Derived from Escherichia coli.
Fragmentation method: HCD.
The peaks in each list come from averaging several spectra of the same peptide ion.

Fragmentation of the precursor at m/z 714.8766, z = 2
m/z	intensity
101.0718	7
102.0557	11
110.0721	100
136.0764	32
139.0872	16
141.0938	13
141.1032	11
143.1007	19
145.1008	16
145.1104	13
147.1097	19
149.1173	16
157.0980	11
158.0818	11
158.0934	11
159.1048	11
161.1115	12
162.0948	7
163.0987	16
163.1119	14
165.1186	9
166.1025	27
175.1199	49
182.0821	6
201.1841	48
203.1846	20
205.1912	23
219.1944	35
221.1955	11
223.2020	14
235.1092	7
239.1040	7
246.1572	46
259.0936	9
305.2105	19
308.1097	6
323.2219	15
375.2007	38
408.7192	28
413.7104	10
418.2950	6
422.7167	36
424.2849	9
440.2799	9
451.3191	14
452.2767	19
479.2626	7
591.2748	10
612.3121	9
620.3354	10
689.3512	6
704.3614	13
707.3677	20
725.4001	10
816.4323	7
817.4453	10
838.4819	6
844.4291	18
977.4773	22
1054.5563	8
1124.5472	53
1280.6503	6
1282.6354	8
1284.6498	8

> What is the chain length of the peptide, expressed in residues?
Number of residues: 9.

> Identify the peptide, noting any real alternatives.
{"(itraq8)-FC(cam)IITDEAR": "99%"}

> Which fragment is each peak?
y1 at 175.12 | y2 at 246.16 | y3 at 375.20 | y5 at 591.27 | y6 at 704.36 | y7 at 817.45 | y8 at 977.48 | b2 at 612.31 | b3 at 725.40 | b4 at 838.48 | b6 at 1054.56 | y1-NH3 at 158.09 | a1 at 424.28 | E immonium at 102.06 | whole tag at 305.21

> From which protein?
Probable alcohol dehydrogenase (yiaY, P37686), residues 149 to 157.

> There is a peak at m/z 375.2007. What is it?
The ion y3 accounts for m/z 375.2007: the last 3 residues (EAR), charge 1+.

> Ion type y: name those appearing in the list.
y1, y2, y3, y5, y6, y7 and y8.